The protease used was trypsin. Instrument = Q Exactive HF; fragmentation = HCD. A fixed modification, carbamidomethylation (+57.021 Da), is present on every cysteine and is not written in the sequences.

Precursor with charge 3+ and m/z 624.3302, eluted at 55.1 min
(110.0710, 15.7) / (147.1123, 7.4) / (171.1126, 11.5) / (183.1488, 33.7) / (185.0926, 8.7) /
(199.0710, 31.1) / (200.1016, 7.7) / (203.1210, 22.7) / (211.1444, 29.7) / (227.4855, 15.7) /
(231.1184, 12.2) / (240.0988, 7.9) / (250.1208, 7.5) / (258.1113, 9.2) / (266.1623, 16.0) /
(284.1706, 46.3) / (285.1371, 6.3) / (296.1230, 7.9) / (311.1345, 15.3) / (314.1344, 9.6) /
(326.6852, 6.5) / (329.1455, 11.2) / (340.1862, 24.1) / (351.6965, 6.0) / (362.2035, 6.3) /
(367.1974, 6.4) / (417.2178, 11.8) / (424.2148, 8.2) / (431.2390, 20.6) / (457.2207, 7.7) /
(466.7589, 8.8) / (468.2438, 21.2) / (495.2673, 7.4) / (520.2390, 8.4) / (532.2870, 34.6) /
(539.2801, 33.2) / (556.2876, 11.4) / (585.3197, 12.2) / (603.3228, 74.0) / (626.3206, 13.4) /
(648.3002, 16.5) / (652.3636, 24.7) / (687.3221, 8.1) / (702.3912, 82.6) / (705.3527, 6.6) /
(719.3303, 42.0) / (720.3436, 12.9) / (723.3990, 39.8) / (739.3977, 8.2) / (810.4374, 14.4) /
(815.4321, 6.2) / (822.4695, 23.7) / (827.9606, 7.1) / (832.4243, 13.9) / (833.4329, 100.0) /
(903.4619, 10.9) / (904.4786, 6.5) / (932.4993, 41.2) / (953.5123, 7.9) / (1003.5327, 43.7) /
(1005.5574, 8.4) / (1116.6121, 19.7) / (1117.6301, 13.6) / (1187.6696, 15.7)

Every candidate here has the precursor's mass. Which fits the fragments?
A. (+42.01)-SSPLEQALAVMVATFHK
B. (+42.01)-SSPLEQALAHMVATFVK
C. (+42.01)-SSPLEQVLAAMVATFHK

A, that is, (+42.01)-SSPLEQALAVMVATFHK.

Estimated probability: 99%
Annotated peaks: 110.0710 Imm-H, 147.1123 y1, 171.1126 internal-AV, 183.1488 internal-PL-CO, 185.0926 internal-SP, 199.0710 b2-H2O, 200.1016 internal-QA, 211.1444 internal-PL, 266.1623 y2-H2O, 284.1706 y2, 296.1230 b3-H2O, 311.1345 internal-EQA-H2O, 314.1344 b3, 329.1455 internal-EQA, 340.1862 internal-PLE, 351.6965 y6^2+, 417.2178 y7^2+, 431.2390 y3, 457.2207 internal-ATFH, 466.7589 y8^2+, 468.2438 internal-PLEQ, 532.2870 y4, 539.2801 internal-PLEQA, 585.3197 y5-H2O, 603.3228 y5, 652.3636 internal-PLEQAL, 702.3912 y6, 815.4321 y7-H2O, 827.9606 y15^2+, 833.4329 y7, 932.4993 y8, 1003.5327 y9, 1116.6121 y10, 1187.6696 y11